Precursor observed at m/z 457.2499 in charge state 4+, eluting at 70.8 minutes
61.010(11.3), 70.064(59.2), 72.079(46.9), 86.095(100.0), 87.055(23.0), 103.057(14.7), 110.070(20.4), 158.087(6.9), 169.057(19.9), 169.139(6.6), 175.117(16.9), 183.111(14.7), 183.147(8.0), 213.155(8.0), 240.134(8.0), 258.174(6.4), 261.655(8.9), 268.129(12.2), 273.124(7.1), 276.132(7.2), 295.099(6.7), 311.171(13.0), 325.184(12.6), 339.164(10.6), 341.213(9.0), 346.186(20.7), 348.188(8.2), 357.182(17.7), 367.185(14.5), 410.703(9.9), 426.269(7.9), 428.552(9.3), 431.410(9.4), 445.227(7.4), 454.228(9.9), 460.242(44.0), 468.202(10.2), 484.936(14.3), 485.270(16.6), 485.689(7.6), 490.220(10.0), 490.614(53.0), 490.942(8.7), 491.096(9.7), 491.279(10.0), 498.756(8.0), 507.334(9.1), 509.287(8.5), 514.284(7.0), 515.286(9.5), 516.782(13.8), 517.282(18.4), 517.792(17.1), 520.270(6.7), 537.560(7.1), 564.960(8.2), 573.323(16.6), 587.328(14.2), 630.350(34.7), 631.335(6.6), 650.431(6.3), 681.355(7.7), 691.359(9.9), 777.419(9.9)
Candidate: EGVAPINLIVEHELHR
Confidence: 0.90
Calculated monoisotopic mass: 1824.9846 Da
Mass error: -7.7 ppm
Explained intensity: 59%
Backbone bonds with an ion: 10 of 15
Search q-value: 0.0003
Protein: Branched-chain-amino-acid aminotransferase (L484_007773, W9RKD9)
Neutral mass: 1824.970 Da
Annotation: 175.12 y1 | 691.36 y5 | 346.19 y5²⁺ | 410.70 y6²⁺ | 460.24 y7²⁺ | 516.78 y8²⁺ | 573.32 y9²⁺ | 630.35 y10²⁺ | 490.61 y12³⁺ | 514.28 y13³⁺ | 357.18 b4 | 454.23 b5 | 681.36 b7 | 169.06 b2-H2O | 268.13 b3-H2O | 339.16 b4-H2O | 777.42 b8-NH3 | 325.18 PIN internal | 70.06 imm. P | 72.08 imm. V | 86.10 imm. L/I | 87.06 imm. N | 110.07 imm. H

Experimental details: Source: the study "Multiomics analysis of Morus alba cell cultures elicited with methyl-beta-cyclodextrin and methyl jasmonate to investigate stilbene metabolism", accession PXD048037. Sample: Morus alba. Sample conditions: material: suspension culture cells; extract: total protein, phenol extraction, tryptic digest; treatment: control (unelicited); time: 72 h. Proteins were proteolysed with trypsin. Instrument = 6550 iFunnel Q-TOF LC/MS; fragmentation = CID.